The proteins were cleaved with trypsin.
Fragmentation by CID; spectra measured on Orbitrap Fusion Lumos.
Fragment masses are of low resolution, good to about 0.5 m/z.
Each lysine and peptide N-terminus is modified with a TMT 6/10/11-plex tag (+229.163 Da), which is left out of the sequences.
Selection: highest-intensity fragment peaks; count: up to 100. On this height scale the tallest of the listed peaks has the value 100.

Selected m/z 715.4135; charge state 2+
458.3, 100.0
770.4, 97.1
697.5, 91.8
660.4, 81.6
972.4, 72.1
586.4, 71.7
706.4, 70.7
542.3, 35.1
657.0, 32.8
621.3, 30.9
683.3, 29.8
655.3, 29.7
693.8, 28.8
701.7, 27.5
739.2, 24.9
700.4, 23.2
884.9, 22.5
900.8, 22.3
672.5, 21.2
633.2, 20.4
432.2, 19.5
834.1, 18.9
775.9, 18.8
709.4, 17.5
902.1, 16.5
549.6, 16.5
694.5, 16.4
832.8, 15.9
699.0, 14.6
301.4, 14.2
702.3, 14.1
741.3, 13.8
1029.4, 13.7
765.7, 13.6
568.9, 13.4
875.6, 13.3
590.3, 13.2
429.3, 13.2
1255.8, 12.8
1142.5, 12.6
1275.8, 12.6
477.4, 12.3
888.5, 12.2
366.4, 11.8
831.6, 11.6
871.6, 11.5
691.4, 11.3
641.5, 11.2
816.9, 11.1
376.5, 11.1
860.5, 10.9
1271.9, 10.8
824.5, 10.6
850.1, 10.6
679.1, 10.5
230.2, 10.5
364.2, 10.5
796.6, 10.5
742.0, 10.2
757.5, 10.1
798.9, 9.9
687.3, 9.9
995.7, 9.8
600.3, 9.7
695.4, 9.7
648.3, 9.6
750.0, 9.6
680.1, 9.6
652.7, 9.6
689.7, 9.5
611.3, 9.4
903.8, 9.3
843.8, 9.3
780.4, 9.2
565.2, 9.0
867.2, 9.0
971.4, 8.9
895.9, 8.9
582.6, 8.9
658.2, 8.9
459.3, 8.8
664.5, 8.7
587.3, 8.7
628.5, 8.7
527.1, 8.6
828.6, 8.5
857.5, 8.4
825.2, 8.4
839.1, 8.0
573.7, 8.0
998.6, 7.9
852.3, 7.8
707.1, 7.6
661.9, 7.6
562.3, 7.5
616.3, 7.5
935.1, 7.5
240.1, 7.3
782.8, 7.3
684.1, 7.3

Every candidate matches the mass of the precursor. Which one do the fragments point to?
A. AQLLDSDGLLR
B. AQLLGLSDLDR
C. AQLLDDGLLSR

AQLLDSDGLLR, candidate A.

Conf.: confident
Peak assignments: [(458.3, "y4"), (660.4, "y6"), (888.5, "y8"), (429.3, "b2"), (542.3, "b3"), (655.3, "b4"), (770.4, "b5"), (972.4, "b7"), (1029.4, "b8"), (1142.5, "b9"), (706.4, "precursor-H2O++"), (707.1, "precursor-NH3++"), (459.3, "y4 M+1")]